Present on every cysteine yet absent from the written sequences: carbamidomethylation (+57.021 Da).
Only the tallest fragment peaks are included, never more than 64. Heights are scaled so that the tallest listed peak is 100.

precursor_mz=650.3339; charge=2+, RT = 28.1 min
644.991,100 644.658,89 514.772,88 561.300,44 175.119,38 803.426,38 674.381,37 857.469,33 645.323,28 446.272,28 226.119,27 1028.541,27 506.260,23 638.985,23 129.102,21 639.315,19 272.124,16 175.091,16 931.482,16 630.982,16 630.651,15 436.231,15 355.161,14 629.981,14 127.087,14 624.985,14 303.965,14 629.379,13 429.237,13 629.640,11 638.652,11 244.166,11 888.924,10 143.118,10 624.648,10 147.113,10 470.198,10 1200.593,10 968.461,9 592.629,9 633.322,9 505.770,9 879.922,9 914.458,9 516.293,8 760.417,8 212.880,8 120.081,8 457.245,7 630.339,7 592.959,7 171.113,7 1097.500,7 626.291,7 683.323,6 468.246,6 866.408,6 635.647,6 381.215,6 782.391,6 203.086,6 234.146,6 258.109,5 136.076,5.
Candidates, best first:
1. VGDPQELN[Deamidated]GITR - high
Modified residues: deamidation on N8
Chemical formula: C54H90N16O21
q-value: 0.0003
Species: Homo sapiens
Observed mass: 1298.653 Da
Order not fixed by the main ion series: G2-D3, G9-T11
Peak annotations: 514.772 -> y9²⁺ | 561.300 -> y5 | 175.119 -> y1 | 803.426 -> y7 | 674.381 -> y6 | 446.272 -> y4 | 1028.541 -> y9 | 506.260 -> y9-NH3²⁺ | 129.102 -> a2 | 272.124 -> b3 | 931.482 -> y8 | 355.161 -> int. PQE | 1200.593 -> y11 | 505.770 -> y9-H2O²⁺ | 914.458 -> y8-NH3 | 457.245 -> y8-H2O²⁺ | 468.246 -> int. PQEL

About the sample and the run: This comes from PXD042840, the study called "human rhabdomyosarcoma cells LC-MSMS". Sample: Homo sapiens. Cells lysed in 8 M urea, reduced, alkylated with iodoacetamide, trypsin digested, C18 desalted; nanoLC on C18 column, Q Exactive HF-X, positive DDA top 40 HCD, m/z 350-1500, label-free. Conditions of this sample: run type: blank. Proteolysis was carried out with trypsin. Note that fragmentation was by HCD.